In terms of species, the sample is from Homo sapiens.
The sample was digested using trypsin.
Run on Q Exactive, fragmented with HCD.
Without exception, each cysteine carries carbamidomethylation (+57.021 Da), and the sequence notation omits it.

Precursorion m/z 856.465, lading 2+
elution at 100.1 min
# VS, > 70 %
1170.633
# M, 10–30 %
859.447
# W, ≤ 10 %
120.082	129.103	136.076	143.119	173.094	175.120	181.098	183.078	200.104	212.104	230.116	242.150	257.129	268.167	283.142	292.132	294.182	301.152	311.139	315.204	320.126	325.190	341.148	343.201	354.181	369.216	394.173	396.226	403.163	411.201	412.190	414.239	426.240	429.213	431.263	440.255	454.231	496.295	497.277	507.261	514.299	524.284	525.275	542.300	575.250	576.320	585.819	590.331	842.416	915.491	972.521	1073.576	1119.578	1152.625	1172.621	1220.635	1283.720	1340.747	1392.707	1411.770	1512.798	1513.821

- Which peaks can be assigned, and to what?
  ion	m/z
int(TA)	173.09
y(1)	175.12
b(2)-NH3	183.08
b(2)	200.10
int(QT-H2O)	212.10
int(QT)	230.12
int(AGI)	242.15
int(GIP)	268.17
b(3)-H2O	283.14
b(3)	301.15
int(TAGI)	343.20
b(4)-H2O	354.18
int(GIPT)	369.22
b(5)-H2O	411.20
b(5)-NH3	412.19
b(5)	429.21
a(6)	514.30
b(6)-H2O	524.28
b(6)-NH3	525.28
b(6)	542.30
y(6)	576.32
y(11)++	585.82
y(8)-NH3	842.42
y(8)	859.45
y(9)	972.52
y(10)	1073.58
b(11)-NH3	1119.58
y(11)-H2O	1152.63
y(11)	1170.63
y(12)	1283.72
y(13)	1340.75
y(14)	1411.77

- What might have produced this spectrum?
  AQTAGIPTLPWSGSGLR
Confidence: very strong, 99%